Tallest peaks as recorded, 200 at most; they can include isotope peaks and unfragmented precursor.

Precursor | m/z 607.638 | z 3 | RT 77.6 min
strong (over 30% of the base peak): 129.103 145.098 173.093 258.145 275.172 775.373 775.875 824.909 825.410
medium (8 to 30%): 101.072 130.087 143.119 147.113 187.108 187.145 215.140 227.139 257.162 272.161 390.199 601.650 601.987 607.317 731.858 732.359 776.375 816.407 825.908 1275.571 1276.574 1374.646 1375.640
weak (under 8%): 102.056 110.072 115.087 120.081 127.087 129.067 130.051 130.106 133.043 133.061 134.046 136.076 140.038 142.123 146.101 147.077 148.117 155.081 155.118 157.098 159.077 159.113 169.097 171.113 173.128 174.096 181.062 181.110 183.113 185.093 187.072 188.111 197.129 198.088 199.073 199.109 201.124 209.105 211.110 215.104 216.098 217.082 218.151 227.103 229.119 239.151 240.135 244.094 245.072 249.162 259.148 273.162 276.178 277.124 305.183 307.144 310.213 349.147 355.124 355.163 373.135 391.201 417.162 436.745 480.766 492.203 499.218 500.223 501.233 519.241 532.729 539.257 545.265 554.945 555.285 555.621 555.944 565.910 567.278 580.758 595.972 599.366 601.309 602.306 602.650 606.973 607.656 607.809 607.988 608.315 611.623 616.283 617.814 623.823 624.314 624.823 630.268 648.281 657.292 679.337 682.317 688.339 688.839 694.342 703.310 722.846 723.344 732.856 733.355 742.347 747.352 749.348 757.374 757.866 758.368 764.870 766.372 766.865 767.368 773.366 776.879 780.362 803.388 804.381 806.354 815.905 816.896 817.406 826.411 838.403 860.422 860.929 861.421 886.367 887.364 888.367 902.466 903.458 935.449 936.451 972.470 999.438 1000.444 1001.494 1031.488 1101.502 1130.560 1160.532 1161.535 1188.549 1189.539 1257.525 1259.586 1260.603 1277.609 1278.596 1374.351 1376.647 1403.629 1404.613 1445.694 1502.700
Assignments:
- 101.072: imm(Q)
- 102.056: imm(E)
- 129.103: y1-H2O
- 130.087: y1-NH3
- 130.106: y1-H2O 13C
- 143.119: AV-CO internal
- 145.098: a2
- 146.101: a2 13C
- 147.113: y1
- 148.117: y1 13C
- 155.081: b2-H2O
- 159.113: VS-CO internal
- 169.097: VS-H2O internal
- 171.113: AV internal
- 173.093: b2
- 174.096: b2 13C
- 187.108: VS internal
- 188.111: VS internal 13C
- 199.073: SE-H2O internal
- 201.124: EV-CO internal
- 211.110: EV-H2O internal
- 216.098: N(deam)Q-CO internal
- 217.082: SE internal
- 229.119: EV internal
- 244.094: N(deam)Q internal
- 257.162: y2-H2O
- 258.145: y2-NH3
- 259.148: y2-NH3 13C
- 272.161: b3
- 273.162: b3 13C
- 275.172: y2
- 276.178: y2 13C
- 355.124: EN(deam)Q-H2O internal
- 373.135: EN(deam)Q internal
- 390.199: y3
- 391.201: y3 13C
- 501.233: y4-H2O
- 519.241: y4
- 567.278: y9^2
- 623.823: y10^2
- 630.268: y5-H2O
- 648.281: y5
- 679.337: y11-H2O^2
- 722.846: y12-H2O^2
- 723.344: y12-H2O^2 13C
- 731.858: y12^2
- 732.359: y12^2 13C
- 732.856: y12^2 13C2
- 733.355: y12^2 13C3
- 747.352: y6
- 764.870: b14-H2O^2
- 766.372: y13-H2O^2
- 775.373: y13^2
- 775.875: y13^2 13C
- 776.375: y13^2 13C2
- 776.879: y13^2 13C3
- 815.905: y14-H2O^2
- 816.407: y14-H2O^2 13C
- 824.909: y14^2
- 825.410: y14^2 13C
- 825.908: y14^2 13C2
- 826.411: y14^2 13C3
- 860.422: y15^2
- 860.929: y15^2 13C
- 1445.694: y12-NH3
Match: TAVSSELRTEVEEN(deam)QK
Probability: 99%
Other contenders: n/a
Calculated mass: 1819.8800 Da
Explained intensity: 66%
Protein match: UDP-glucose:glycoprotein glucosyltransferase 1 (UGGT1, Q9NYU2)
Protein positions: 363-378
Organism: Homo sapiens

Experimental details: The sample originates from Homo sapiens. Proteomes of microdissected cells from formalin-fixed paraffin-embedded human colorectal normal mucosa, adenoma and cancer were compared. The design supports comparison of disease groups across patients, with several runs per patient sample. Conditions of this sample: material: colorectal tissue, microdissected cells (FFPE); clinical group: adenoma. The digesting enzyme was trypsin. For these spectra the fragmentation method was HCD.